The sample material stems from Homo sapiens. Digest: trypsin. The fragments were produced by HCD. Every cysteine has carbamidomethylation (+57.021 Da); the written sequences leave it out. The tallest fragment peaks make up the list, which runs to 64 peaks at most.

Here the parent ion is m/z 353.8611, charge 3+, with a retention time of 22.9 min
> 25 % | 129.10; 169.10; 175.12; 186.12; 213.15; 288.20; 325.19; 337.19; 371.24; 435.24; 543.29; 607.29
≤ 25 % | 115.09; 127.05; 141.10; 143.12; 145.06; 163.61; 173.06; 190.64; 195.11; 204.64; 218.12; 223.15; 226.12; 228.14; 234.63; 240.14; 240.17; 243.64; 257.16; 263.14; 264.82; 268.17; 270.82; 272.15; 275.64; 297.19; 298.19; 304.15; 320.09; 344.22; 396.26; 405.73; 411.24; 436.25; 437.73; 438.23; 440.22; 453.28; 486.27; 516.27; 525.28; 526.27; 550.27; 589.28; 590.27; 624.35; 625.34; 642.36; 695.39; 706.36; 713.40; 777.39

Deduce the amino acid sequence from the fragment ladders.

A neutral mass of 1058.561 Da follows from the precursor at m/z 353.8611 with charge 3+.

y series, C-terminal end first, starting from the mass of water plus a proton (19.018):
y1 175.12: +156.10 = R
y2 288.20: +113.08 = L/I
y3 435.24: +147.04 = M(+15.99)
y4 550.27: +115.03 = D
y5 607.29: +57.02 = G
y6 706.36: +99.07 = V
y7 777.39: +71.03 = A
What is left from the last y ion to MH+: 282.18 = an open gap

The b series is read from the N-terminus and starts from a proton (1.007):
b2 186.12: +185.11 = a gap that may be G + K (this step gives no order)
b 453.28: +267.16 = an open gap
b 625.34: +172.06 = a gap that may be D + G (this step gives no order)
Beyond the last b ion, up to the whole peptide (MH+, less water): 416.22 = an open gap

From b 186.12, y 777.39 and the neutral mass: 97.07 = P

From these steps alone: <gap 185.11>PAVGDM(ox)LR. Any L could be I.

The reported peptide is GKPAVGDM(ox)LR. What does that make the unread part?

GK accounts for the 185.11 gap (calc. 185.116).
Total: 1058.554 Da calculated, 1058.561 Da from the precursor.

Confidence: 99%
Ions assigned: y5-CH4SO (543.29), y5 (607.29), b4-NH3 (337.19), b2-NH3 (169.10), b2 (186.12), y3-CH4SO (371.24), y3 (435.24), internal PAVG (325.19), y2 (288.20), y1 (175.12), y4-CH4SO (486.27), y4 (550.27), y6-CH4SO (642.36), internal PAV (268.17), y7-CH4SO (713.40), y6 (706.36), internal PAVGD (440.22), internal KPA (297.19), y5-H2O (589.28), y4(2+) (275.64), y4-CH4SO(2+) (243.64), y8-CH4SO(2+) (405.73), y7 (777.39), internal GD (173.06), b5 (453.28), b7 (625.34), y5(2+) (304.15), y5-CH4SO(2+) (272.15), internal GDM(ox) (320.09), internal GD-CO (145.06), y8(2+) (437.73), y3(2+) (218.12), internal AVG (228.14), internal KPAV (396.26)